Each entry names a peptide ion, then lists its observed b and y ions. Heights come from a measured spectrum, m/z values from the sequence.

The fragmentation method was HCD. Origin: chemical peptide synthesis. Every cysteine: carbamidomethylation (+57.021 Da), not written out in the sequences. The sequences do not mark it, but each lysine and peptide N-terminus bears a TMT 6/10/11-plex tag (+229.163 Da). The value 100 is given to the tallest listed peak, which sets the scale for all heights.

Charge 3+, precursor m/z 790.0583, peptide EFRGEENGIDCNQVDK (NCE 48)
331.695(7) = b3^2; 359.213(43) = b1; 376.276(100) = y1; 424.727(10) = b5^2; 489.248(11) = b6^2
491.303(48) = y2; 506.281(16) = b2; 546.270(14) = b7^2; 574.780(19) = b8^2; 590.371(19) = y3
631.322(5) = b9^2; 662.382(4) = b3; 688.836(20) = b10^2; 718.430(4) = y4; 768.851(2) = b11^2
825.873(2) = b12^2; 848.446(4) = b5; 977.489(4) = b6; 1091.532(5) = b7; 1107.530(2) = y7
1148.553(8) = b8; 1376.664(4) = b10

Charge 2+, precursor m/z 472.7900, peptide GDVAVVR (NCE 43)
175.119(97) = y1; 274.187(7) = y2; 287.192(3) = b1; 373.256(3) = y3; 402.219(40) = b2
444.293(7) = y4; 501.287(41) = b3; 543.361(44) = y5; 572.324(100) = b4; 658.388(6) = y6
671.393(33) = b5

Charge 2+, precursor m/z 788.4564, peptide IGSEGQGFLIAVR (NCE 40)
175.119(100) = y1; 274.187(11) = y2; 343.254(37) = b1; 345.224(18) = y3; 400.276(24) = b2
458.309(13) = y4; 487.308(21) = b3; 571.393(9) = y5; 616.350(33) = b4; 673.372(18) = b5
718.461(4) = y6; 775.482(16) = y7; 801.430(28) = b6; 858.452(93) = b7; 903.541(6) = y8
960.562(45) = y9; 1005.520(76) = b8; 1089.605(10) = y10; 1118.604(39) = b9; 1176.637(12) = y11
1231.688(9) = b10; 1233.659(59) = y12; 1302.725(4) = b11

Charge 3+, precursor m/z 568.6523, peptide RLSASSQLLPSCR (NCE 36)
175.119(18) = y1; 193.639(3) = b1^2; 260.121(13) = y4^2; 293.697(2) = b3^2; 316.663(2) = y5^2
329.216(1) = b4^2; 335.150(2) = y2; 372.732(3) = b5^2; 386.271(1) = b1; 416.248(7) = b6^2
422.182(8) = y3; 480.277(70) = b7^2; 519.234(100) = y4; 536.819(50) = b8^2; 593.361(18) = b9^2
632.318(31) = y5; 657.424(2) = b4; 685.404(2) = b11^2; 744.457(2) = b5; 745.403(22) = y6
765.419(4) = b12^2; 831.489(6) = b6; 873.461(5) = y7; 959.547(20) = b7; 1047.525(1) = y9
1072.631(10) = b8; 1185.715(4) = b9

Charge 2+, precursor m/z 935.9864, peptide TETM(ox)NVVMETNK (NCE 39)
331.218(82) = b1; 376.276(77) = y1; 460.260(100) = b2; 490.319(60) = y2; 561.308(67) = b3
591.366(86) = y3; 708.344(8) = b4; 720.409(45) = y4; 822.386(22) = b5; 851.449(76) = y5
921.455(15) = b6; 950.518(52) = y6; 1020.523(8) = b7; 1049.586(14) = y7; 1163.629(12) = y8

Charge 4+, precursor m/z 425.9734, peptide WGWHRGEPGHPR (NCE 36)
136.589(2) = y2^2; 175.119(85) = y1; 205.119(11) = y3^2; 272.172(100) = y2; 282.156(6) = y5^2
318.175(2) = b5^3; 380.196(10) = b7^3; 409.231(12) = y3; 412.547(3) = b8^3; 416.250(8) = b1
466.252(18) = y4; 473.271(20) = b2; 476.759(6) = b5^2; 505.270(7) = b6^2; 521.768(6) = y9^2
563.305(11) = y5; 569.791(40) = b7^2; 618.317(9) = b8^2; 643.318(4) = y11^2; 646.828(38) = b9^2
659.350(7) = b3; 796.409(7) = b4

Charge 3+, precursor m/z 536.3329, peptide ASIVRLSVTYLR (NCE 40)
175.119(100) = y1; 288.203(34) = y2; 301.207(8) = b1; 378.750(11) = b5^2; 388.239(18) = b2
451.266(6) = y3; 478.808(9) = b7^2; 501.323(40) = b3; 528.342(11) = b8^2; 552.314(16) = y4
578.866(27) = b9^2; 600.392(13) = b4; 651.382(14) = y5; 653.896(6) = y11^2; 660.398(23) = b10^2
716.940(12) = b11^2; 738.414(30) = y6; 851.499(23) = y7

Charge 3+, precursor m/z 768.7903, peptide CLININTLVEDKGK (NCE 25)
376.276(9) = y1; 390.201(9) = b1; 395.781(100) = y3^2; 433.297(12) = y2; 453.295(18) = y4^2
503.285(8) = b2; 517.816(14) = y5^2; 567.350(4) = y6^2; 616.369(11) = b3; 623.892(4) = y7^2
674.416(3) = y8^2; 730.412(7) = b4; 731.438(11) = y9^2; 787.980(6) = y10^2; 843.496(9) = b5
845.001(18) = y11^2; 901.543(15) = y12^2; 905.582(5) = y4; 936.537(12) = b12^2; 957.539(5) = b6
958.085(14) = y13^2; 965.048(6) = b13^2; 1034.625(12) = y5; 1133.693(7) = y6; 1171.671(4) = b8
1514.809(24) = b11

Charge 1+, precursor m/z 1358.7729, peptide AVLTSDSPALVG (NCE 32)
301.207(16) = b1; 400.276(31) = b2; 456.282(3) = y5; 513.360(34) = b3; 614.407(28) = b4
701.440(11) = b5; 816.466(100) = b6; 903.498(60) = b7; 1000.551(7) = b8; 1071.588(44) = b9
1184.672(42) = b10; 1283.741(26) = b11